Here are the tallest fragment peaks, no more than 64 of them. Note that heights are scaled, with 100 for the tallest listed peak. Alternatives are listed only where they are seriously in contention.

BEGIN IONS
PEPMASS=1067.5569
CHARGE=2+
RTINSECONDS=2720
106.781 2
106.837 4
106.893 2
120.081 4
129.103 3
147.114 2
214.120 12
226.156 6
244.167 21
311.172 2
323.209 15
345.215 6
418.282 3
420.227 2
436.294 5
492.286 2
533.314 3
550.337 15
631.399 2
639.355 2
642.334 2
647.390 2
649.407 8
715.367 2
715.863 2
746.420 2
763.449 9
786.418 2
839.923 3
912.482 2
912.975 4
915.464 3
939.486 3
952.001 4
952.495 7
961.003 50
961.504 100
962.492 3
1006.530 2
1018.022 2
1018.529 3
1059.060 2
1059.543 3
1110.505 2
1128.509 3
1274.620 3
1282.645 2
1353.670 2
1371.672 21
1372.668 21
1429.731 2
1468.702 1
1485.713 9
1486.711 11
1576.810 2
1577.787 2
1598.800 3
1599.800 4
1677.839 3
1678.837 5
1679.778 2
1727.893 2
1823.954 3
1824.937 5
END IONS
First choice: VNPPKINPPFDEFFFTPK
Confidence: confident
Also possible: n/a
Mods: none | Molecular formula: C105H148N22O26 | Monoisotopic mass: 2133.0935 Da | Precursor error: +2.7 ppm | Share of listed intensity explained: 84% | Cleavages seen: 14 of 17 | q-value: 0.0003 | From protein: sulfate adenylyltransferase (SAMN02745219_03055, A0A1M6L4S9) | Cleavage: one end was not made by the enzyme | Stretches of unproven order: P4-K5, P9-D11
Annotated peaks:
147.114  y1
244.167  y2
345.215  y3
492.286  y4
639.355  y5
786.418  y6
915.464  y7
1274.620  y10
1371.672  y11
1485.713  y12
1598.800  y13
1823.954  y15
912.482  y15^2
961.003  y16^2
1018.022  y17^2
214.120  b2
311.172  b3
649.407  b6
763.449  b7
129.103  y1-18
226.156  y2-18
1353.670  y11-18
952.001  y16-18^2
952.495  y16-17^2
631.399  b6-18
746.420  b7-17
323.209  int PPK
436.294  int PPKI
550.337  int PPKIN
647.390  int PPKINP
120.081  imm(F)
961.504  y16^2 isotope
1018.529  y17^2 isotope
1372.668  y11 isotope
1486.711  y12 isotope
1599.800  y13 isotope

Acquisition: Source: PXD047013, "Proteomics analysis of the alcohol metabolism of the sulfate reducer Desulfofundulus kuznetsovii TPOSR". The sample was sourced from Desulfofundulus sp. TPOSR. Sample conditions: strain: TPOSR (DSM 110707); genome: GCF_011393055.1; material: cells; treatment: lactate (20 mM) as electron donor; time: mid-exponential phase. For digestion, trypsin was used. Acquisition: HCD on Orbitrap Exploris 480.